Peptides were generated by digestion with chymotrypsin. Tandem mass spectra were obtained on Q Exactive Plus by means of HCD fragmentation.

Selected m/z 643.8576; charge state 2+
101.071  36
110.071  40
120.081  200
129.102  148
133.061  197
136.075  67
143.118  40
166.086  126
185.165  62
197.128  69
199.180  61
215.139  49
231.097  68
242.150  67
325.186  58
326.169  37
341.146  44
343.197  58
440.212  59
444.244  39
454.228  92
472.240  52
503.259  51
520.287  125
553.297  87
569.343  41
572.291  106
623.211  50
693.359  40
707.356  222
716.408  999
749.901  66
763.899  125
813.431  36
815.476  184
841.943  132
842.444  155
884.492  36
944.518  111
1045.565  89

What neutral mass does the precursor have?
1285.701 Da; that is (m/z − 1.00728) times 2.

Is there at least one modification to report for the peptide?
Modifications to report: none.

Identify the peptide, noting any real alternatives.
GALTEVPVPTRF
Certainty: 99%
Next best: none

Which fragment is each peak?
y6 at 716.408, imm(F) at 120.081, y7 at 815.476, y1 at 166.086, y4 at 520.287, y8 at 944.518, b5-H2O at 454.228, y9 at 1045.565, b6-H2O at 553.297, VP internal at 197.128, TE internal at 231.097, b3 at 242.150, b4 at 343.197, b4-H2O at 325.186, b5 at 472.240, y4-NH3 at 503.259, LT internal at 215.139, a5 at 444.244, EVP internal at 326.169, a2 at 101.071